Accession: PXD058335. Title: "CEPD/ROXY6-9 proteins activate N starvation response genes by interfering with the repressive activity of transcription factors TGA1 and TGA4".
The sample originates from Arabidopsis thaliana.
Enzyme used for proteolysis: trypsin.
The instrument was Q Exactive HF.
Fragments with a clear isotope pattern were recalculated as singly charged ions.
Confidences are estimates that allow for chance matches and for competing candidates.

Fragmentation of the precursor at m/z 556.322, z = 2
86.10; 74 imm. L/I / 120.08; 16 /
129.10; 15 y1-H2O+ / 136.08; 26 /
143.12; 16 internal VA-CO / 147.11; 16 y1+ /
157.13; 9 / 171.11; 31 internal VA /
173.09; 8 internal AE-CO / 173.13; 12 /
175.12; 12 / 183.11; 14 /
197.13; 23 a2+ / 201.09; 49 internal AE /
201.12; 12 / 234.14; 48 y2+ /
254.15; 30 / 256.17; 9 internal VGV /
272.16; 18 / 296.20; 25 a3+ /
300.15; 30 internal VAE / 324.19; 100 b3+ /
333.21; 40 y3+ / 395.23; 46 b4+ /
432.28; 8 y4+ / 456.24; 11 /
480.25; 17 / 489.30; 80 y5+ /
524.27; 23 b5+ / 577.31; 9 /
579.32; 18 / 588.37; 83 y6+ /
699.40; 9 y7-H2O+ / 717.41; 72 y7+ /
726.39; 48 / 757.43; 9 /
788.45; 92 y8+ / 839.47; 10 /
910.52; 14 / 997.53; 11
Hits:
  (pyro)-QIVAEVGVVSK, probability 99%
PTMs: cyclisation to pyroglutamate on the N-terminus | Monoisotopic mass: 1110.6285 Da | Share of listed intensity explained: 75% | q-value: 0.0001 | Observed mass: 1110.629 Da | Residues whose order the peaks leave open: Q1-V3